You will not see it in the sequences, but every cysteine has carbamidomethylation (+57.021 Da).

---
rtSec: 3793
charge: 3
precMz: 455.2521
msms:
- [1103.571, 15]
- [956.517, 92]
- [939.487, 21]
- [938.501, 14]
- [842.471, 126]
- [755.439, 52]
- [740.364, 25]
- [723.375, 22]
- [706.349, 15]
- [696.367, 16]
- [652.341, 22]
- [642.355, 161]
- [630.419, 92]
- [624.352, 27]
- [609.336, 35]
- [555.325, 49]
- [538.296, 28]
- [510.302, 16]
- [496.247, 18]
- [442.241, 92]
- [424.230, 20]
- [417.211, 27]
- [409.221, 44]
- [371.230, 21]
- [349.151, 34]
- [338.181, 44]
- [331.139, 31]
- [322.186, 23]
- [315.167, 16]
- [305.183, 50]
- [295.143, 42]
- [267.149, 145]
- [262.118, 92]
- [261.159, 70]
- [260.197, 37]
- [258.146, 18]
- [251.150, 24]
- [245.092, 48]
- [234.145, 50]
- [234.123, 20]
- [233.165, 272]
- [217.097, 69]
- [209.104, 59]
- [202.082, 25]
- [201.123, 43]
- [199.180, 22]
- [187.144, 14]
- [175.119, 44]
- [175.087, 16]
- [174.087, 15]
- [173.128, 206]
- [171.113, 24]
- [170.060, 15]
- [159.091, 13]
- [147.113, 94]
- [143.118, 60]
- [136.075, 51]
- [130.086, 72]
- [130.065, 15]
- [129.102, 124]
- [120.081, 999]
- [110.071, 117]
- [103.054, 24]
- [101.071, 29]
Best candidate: IFFNSLSLHASK, confident, 99%
PTMs: none; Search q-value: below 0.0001; Protein match: Conserved oligomeric Golgi complex subunit 6 (COG6, Q9Y2V7); Protein positions: 413-424; Protein's organism: Homo sapiens; Residues whose order the peaks leave open: I1-F2
Assigned peaks: [(120.081, "F immonium"), (233.165, "a2"), (173.128, "internal-SL-CO"), (642.355, "y6"), (267.149, "internal-FF-CO"), (842.471, "y8"), (129.102, "y1-H2O"), (110.071, "H immonium"), (147.113, "y1"), (956.517, "y9"), (262.118, "internal-FN"), (442.241, "y4"), (130.086, "y1-NH3"), (261.159, "b2"), (209.104, "internal-HA"), (755.439, "y7"), (305.183, "y3"), (234.145, "y2"), (555.325, "y5"), (409.221, "internal-SLHA"), (338.181, "internal-SLH"), (201.123, "internal-SL"), (295.143, "internal-FF"), (349.151, "internal-FNS"), (331.139, "internal-FNS-H2O"), (538.296, "y5-NH3"), (624.352, "y6-H2O"), (202.082, "internal-NS"), (251.150, "internal-LH"), (322.186, "internal-LHA"), (939.487, "y9-NH3"), (234.123, "internal-FN-CO"), (424.230, "y4-H2O"), (315.167, "internal-NSL"), (174.087, "internal-NS-CO"), (938.501, "y9-H2O")]

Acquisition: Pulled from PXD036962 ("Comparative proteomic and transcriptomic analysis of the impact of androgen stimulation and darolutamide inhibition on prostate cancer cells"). Origin (species): Homo sapiens. Conditions of this sample: strain: VCaP; material: prostate cancer cell line. The digestion used trypsin. Fragmentation by HCD; spectra measured on Q Exactive Plus.